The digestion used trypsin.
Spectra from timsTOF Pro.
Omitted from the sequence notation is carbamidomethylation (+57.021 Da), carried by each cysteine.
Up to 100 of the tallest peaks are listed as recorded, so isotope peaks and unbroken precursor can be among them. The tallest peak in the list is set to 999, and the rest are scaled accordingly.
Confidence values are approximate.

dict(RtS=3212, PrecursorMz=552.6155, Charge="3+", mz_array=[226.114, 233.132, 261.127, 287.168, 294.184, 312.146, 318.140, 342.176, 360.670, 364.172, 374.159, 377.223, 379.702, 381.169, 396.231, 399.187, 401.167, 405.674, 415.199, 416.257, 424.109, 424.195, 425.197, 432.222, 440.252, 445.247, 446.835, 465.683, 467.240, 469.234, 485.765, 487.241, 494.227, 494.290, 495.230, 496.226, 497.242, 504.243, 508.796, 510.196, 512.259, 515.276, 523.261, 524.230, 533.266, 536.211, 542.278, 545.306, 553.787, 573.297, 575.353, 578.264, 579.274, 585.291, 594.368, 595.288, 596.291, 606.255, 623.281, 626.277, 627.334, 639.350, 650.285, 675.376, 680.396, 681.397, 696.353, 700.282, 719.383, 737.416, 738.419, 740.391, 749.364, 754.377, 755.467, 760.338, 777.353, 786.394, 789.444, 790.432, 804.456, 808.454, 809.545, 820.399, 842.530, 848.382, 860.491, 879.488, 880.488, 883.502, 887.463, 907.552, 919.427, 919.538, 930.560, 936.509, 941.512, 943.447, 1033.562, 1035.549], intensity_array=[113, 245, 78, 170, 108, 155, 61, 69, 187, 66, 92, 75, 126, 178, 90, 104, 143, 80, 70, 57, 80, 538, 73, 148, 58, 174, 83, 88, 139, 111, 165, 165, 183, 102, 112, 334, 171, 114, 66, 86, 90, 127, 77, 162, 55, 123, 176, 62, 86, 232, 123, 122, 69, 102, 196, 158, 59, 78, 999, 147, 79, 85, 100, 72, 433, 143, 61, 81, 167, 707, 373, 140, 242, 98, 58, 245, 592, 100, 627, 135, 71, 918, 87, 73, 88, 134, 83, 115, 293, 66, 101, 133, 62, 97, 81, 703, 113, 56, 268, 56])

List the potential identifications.
- M[+15.9949]IYAQPGAAGSVVTFK (very strong, 99%)

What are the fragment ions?
a2	233.132
b2	261.127
y2	294.184
y3-H2O	377.223
b3	424.195
b3 M+1	425.197
y9^2	440.252
y4	494.290
y5-H2O	575.353
a5	595.288
a5 M+1	596.291
b5-NH3	606.255
b5	623.281
y6	680.396
y6 M+1	681.397
y7	737.416
y7 M+1	738.419
a7	749.364
b7-NH3	760.338
b7	777.353
y8-H2O	790.432
y8	808.454
a8	820.399
b8	848.382
y9	879.488
b9	919.427
y10	936.509
y11	1033.562

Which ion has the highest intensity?
The signal at m/z 623.281 corresponds to b5, namely the first 5 residues (MIYAQ), charge 1+.